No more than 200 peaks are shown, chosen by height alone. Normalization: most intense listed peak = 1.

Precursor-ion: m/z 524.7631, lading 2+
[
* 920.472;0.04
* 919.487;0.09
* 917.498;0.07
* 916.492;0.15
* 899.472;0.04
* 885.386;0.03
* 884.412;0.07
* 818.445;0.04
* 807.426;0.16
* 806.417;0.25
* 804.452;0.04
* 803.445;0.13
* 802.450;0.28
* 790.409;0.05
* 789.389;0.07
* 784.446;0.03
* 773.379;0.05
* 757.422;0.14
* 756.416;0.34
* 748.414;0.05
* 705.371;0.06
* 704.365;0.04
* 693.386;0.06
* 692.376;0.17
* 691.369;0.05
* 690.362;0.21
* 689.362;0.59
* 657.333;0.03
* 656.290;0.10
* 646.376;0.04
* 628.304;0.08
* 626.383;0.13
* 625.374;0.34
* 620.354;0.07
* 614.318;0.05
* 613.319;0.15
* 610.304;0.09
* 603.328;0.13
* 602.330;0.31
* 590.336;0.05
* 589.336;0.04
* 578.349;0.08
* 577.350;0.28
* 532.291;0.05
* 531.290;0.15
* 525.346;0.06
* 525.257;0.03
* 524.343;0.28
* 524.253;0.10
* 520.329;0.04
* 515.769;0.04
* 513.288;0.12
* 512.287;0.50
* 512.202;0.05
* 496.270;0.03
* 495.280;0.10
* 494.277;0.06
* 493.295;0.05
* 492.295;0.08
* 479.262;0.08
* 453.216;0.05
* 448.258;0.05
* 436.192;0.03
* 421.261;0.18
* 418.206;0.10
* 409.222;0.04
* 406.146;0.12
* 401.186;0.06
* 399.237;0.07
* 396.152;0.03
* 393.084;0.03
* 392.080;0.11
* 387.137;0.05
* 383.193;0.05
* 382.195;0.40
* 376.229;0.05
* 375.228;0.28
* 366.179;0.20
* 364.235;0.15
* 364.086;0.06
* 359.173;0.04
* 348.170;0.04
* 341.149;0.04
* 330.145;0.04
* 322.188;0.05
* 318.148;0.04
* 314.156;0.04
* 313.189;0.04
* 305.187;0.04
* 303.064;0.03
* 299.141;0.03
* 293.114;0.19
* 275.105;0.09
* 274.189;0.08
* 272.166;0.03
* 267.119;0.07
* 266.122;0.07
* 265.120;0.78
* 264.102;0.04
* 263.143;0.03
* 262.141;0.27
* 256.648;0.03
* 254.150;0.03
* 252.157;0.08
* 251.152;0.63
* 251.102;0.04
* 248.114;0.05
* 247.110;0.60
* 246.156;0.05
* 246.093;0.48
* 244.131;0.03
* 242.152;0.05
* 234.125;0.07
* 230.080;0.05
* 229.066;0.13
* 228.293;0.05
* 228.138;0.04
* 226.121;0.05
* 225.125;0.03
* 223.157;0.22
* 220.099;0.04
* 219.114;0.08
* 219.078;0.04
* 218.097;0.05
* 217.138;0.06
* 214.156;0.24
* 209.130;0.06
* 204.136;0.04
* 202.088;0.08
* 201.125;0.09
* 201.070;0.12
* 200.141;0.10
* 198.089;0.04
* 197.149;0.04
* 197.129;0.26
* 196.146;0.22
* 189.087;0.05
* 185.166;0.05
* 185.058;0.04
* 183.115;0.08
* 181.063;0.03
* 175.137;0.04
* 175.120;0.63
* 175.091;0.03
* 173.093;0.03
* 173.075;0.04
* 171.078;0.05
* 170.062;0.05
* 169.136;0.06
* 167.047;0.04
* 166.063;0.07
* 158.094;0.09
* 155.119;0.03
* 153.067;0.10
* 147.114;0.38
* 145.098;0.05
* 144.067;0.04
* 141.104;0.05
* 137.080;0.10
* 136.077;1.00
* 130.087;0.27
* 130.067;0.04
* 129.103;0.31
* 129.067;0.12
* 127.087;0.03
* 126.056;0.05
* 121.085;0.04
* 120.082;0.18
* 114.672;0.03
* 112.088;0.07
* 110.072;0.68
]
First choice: EYMLHLDK (0.99)
PTMs: none
Molecular formula: C47H73N11O14S
Intensity explained: 36%
Bonds covered: 7 of 7
Stretches of unproven order: none
Peak assignments: y1 (147.114); y2 (262.141); y3 (375.228); y4 (512.287); y4++ (256.648); y5 (625.374); y5++ (313.189); y6 (756.416); y7 (919.487); b2 (293.114); y1-H2O (129.103); y1-NH3 (130.087); y2-H2O (244.131); y4-H2O (494.277); b2-H2O (275.105); b3-H2O (406.146); b5-H2O (656.290); b7-H2O (884.412); a2 (265.120); prec-H2O++ (515.769); HLD internal (366.179); MLH internal (382.195); MLHL internal (495.280); immonium H (110.072); immonium Y (136.077); immonium Y isotope (137.080); y2 isotope (263.143); a2 isotope (266.122); y3 isotope (376.229); y4 isotope (513.288); y5 isotope (626.383); y6 isotope (757.422)

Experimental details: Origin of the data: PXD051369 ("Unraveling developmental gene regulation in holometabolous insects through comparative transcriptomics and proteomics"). In terms of species, the sample is from Bombyx mori. Sample details: material: whole animal; time: egg, freshly laid (white); stage: egg. The digesting enzyme was trypsin. MS instrument: Orbitrap Exploris 480 | fragmentation: HCD.